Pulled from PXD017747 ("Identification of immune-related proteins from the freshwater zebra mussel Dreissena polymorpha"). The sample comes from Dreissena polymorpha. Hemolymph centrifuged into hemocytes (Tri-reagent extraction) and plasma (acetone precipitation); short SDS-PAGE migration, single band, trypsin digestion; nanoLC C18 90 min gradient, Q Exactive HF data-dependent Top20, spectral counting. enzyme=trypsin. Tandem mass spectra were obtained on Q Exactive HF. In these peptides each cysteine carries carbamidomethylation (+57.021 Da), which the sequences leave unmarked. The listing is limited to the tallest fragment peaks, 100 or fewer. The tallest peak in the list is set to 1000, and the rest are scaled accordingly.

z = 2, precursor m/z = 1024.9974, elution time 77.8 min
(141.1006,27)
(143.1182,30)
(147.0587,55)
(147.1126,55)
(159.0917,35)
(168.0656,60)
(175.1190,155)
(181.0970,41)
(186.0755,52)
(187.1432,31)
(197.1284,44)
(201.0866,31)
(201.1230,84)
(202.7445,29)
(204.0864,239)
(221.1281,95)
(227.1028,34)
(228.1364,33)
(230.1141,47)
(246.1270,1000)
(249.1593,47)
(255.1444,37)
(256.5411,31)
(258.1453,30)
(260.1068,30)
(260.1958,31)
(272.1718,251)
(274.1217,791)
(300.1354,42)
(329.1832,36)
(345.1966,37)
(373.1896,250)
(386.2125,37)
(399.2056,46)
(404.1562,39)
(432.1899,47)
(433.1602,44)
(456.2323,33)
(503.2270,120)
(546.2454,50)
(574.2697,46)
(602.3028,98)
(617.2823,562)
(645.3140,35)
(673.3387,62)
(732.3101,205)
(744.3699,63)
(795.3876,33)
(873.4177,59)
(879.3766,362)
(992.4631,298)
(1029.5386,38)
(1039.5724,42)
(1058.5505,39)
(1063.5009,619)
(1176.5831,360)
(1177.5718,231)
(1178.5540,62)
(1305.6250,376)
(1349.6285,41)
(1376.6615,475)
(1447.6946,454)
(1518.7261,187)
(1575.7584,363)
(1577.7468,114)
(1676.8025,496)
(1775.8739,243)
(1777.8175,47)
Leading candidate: [Carbamyl]-MVVTGAAAEIALFDACNPR (leaning)
Annotation: {"147.0587": "a1", "175.1190": "y1", "201.0866": "int AE", "201.1230": "int VT", "230.1141": "int TGA", "246.1270": "a2", "255.1444": "y2-NH3", "258.1453": "int VTG", "272.1718": "y2", "274.1217": "b2", "329.1832": "int VTGA", "345.1966": "a3", "373.1896": "b3", "386.2125": "y3", "456.2323": "b4-H2O", "546.2454": "y4", "602.3028": "b6", "617.2823": "y5", "673.3387": "b7", "732.3101": "y6", "744.3699": "b8", "873.4177": "b9", "879.3766": "y7", "992.4631": "y8", "1063.5009": "y9", "1176.5831": "y10", "1305.6250": "y11", "1376.6615": "y12", "1447.6946": "y13", "1518.7261": "y14", "1575.7584": "y15", "1676.8025": "y16", "1775.8739": "y17", "1777.8175": "b17"}